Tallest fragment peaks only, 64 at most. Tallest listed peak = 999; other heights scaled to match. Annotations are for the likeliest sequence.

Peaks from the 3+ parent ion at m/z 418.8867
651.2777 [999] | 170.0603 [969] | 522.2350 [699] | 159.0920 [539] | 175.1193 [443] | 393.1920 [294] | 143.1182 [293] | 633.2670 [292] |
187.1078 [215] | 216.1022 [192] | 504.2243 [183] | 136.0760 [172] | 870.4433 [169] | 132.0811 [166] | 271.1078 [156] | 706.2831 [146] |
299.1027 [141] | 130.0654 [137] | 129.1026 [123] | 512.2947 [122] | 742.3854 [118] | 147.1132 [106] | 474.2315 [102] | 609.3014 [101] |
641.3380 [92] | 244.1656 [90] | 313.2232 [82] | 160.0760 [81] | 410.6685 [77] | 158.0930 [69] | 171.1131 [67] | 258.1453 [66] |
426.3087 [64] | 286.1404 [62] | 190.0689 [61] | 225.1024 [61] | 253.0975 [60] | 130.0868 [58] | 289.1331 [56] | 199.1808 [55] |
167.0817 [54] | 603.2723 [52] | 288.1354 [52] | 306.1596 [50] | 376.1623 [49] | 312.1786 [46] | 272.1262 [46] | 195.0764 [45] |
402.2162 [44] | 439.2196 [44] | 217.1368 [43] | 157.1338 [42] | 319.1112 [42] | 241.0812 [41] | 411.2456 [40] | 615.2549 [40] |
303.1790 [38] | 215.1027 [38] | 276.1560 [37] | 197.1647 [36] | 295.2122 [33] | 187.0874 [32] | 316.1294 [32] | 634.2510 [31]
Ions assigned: 175.1193 = y1+, 312.1786 = y2+, 411.2456 = y3+, 512.2947 = y4+, 641.3380 = y5+, 742.3854 = y6+, 870.4433 = y8+, 171.1131 = b2+, 286.1404 = b3+, 158.0930 = y1-NH3+, 143.1182 = a2+, 258.1453 = a3+
Candidate: GLDVGATETVHR
Match confidence: confident, 99%
Modified residues: none | Formula: C52H87N17O19 | Calculated mass: 1253.6364 Da | Matched intensity: 18% | Bond coverage: 9 of 11 | Observed mass: 1253.638 Da | Residues the ladder does not order: G1-L2, G5-A6

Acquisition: Biological source: Moorella thermoacetica ATCC 39073. Digestion was done with trypsin. The peptide ions were fragmented by HCD; the mass spectrometer was Orbitrap Fusion Lumos.